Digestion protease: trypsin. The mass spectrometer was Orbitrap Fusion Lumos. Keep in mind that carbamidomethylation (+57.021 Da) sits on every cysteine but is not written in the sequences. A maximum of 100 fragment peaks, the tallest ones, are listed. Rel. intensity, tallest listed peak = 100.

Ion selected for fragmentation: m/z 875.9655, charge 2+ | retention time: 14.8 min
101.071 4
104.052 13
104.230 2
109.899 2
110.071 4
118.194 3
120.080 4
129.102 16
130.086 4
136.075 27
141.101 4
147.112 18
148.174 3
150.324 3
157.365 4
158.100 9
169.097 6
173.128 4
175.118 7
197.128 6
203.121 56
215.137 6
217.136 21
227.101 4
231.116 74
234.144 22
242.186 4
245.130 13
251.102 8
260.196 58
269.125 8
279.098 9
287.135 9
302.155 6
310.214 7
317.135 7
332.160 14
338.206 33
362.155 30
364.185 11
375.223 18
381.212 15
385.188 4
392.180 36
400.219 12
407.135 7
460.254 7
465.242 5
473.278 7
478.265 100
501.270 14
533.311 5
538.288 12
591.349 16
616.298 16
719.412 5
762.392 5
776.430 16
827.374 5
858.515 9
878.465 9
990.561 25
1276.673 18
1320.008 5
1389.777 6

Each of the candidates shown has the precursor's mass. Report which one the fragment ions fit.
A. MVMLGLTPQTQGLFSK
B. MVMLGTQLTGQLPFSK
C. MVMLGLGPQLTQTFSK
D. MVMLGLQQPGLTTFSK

Answer: B (MVMLGTQLTGQLPFSK). b and y ion matches: 7 for A, 11 for B, 7 for C and 7 for D.

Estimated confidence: 99%
Labelled peaks: {"147.112": "y1", "234.144": "y2", "381.212": "y3", "478.265": "y4", "591.349": "y5", "719.412": "y6", "776.430": "y7", "990.561": "y9", "1389.777": "y13", "231.116": "b2", "362.155": "b3", "129.102": "y1-H2O", "130.086": "y1-NH3", "364.185": "y3-NH3", "460.254": "y4-H2O", "203.121": "a2", "197.128": "internal-LT-H2O", "215.137": "internal-LT", "217.136": "internal-ML-CO", "245.130": "internal-ML", "269.125": "internal-GTQ-H2O", "287.135": "internal-GTQ", "302.155": "internal-MLG", "332.160": "internal-PFS", "400.219": "internal-LGTQ", "101.071": "immonium Q", "104.052": "immonium M", "120.080": "immonium F"}